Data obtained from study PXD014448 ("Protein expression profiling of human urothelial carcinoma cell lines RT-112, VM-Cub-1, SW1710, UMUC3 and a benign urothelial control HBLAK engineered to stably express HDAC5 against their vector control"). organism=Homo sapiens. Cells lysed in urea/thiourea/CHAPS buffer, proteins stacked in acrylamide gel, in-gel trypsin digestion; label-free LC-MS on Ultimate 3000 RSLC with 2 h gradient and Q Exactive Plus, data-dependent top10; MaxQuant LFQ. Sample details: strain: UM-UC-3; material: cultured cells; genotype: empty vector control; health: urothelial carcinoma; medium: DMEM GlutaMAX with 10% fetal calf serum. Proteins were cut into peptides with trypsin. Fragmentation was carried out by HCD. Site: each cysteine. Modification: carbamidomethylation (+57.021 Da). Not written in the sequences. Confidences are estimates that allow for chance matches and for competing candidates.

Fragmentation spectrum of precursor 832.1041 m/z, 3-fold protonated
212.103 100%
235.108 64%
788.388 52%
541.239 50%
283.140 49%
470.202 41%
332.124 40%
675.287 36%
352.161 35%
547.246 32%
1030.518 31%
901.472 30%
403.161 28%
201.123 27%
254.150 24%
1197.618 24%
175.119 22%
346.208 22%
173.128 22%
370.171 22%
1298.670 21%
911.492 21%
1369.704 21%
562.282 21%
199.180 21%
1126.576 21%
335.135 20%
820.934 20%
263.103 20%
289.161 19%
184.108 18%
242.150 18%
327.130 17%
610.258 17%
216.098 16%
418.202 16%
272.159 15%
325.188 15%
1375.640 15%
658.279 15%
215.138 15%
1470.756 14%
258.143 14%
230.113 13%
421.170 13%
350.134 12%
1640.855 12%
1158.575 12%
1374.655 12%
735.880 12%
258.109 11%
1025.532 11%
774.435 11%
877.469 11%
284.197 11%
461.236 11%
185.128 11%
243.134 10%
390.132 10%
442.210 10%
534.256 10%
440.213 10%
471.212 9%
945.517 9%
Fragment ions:
- y3 +AQK, 346.21
- y4 +D, 461.24
- y5 +T, 562.28
- y7 +VL, 774.44
- y8 +H, 911.49
- y9 +N, 1025.53
- y10 +T, 1126.58
- y11 +A, 1197.62
- y12 +T, 1298.67
- y13 +A, 1369.70
- y14 +T, 1470.76
- y14++, 735.88
- y16 +GL, 1640.86
- y16++, 820.93
- y17++ +I, 877.47
- b4, 470.20
- b5 +A, 541.24
- y2-NH3, 258.14
- b6-H2O, 610.26
- b18-H2O++, 901.47
- a4, 442.21
- int ASL-H2O, 254.15
- int ASL, 272.16
- int PNA, 283.14
- int LIG, 284.20
- int PNAS, 370.17
Possible sequences:
- [-17.0265]-QFPNASLIGLTATATNHVLTDAQK (near certain)
Modifications: cyclisation to pyroglutamate on the N-terminus
Formula: C110H176N30O36
Monoisotopic mass: 2493.2864 Da
Precursor error: +1.6 ppm
Explained intensity: 38%
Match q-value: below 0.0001
Protein match: ATP-dependent DNA helicase Q1 (RECQL, P46063)
Location: 244-267
Taxon: Homo sapiens
Measured neutral mass: 2493.290 Da
Likely interfering peptide: DFSALESQLQDTQELLQEENR, charge 3, m/z 831.73; its peaks: y1 175.12, b2 263.10, y2 289.16, b3 350.13, y3 418.20, b4 421.17, b5 534.26, y4 547.25, y6 788.39, y8 1030.52, y9 1158.58, y11 1374.66